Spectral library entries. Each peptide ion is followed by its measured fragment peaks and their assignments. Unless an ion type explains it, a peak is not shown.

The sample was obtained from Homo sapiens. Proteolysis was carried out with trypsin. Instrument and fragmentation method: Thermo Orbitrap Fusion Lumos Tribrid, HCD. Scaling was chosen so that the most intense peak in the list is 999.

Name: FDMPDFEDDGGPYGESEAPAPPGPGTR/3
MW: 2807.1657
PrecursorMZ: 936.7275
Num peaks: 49
120.080 62 F immonium
136.075 36 Y immonium
141.102 68 AP-CO internal
155.082 23 GP internal
159.076 15 GT internal
169.097 65 AP internal
175.118 44 y1
187.070 37 GE internal
189.086 27 ES-CO internal
199.070 41 ES-H2O internal
213.086 76 PD internal
217.081 60 ES internal
233.127 86 PY-CO internal
235.107 48 a2
252.133 18 PPG internal
261.122 26 PY internal
263.102 120 b2
288.118 31 SEA internal
292.660 86 y6++
318.144 41 GPY internal
341.187 493 y7++
344.126 16 DMP internal
360.154 65 PDF internal
392.145 20 DFE internal
394.144 19 b3
413.215 19 y4-NH3
430.241 79 y4
447.186 56 PYGE internal
470.236 17 y5-NH3
487.261 110 y5
489.197 70 PDFE internal
507.253 17 PPGPGT internal
525.270 40 y11++
567.289 29 y6-NH3
584.314 287 y6
604.223 97 PDFED internal
663.356 30 y7-H2O
664.342 175 y7-NH3
681.367 454 y7
719.252 71 PDFEDD internal
752.404 82 y8
832.437 18 y9-NH3
849.455 999 y9
882.329 21 b7
920.491 190 y10
1049.534 40 y11
1136.570 70 y12
1208.420 26 b11-H2O
1226.429 42 b11
Probability: 99%

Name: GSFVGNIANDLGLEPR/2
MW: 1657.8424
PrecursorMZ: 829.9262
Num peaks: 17
120.080 916 F immonium
175.118 154 y1
255.144 116 y2-NH3
271.139 86 VGN internal
272.171 775 y2
274.118 626 b3-H2O
285.154 85 GNI internal
292.128 129 b3
545.234 97 b6-NH3
571.316 245 y5
684.401 606 y6
799.426 156 y7
913.464 307 y8
984.505 999 y9
1097.588 222 y10
1211.627 121 y11
1268.649 491 y12
Probability: 99%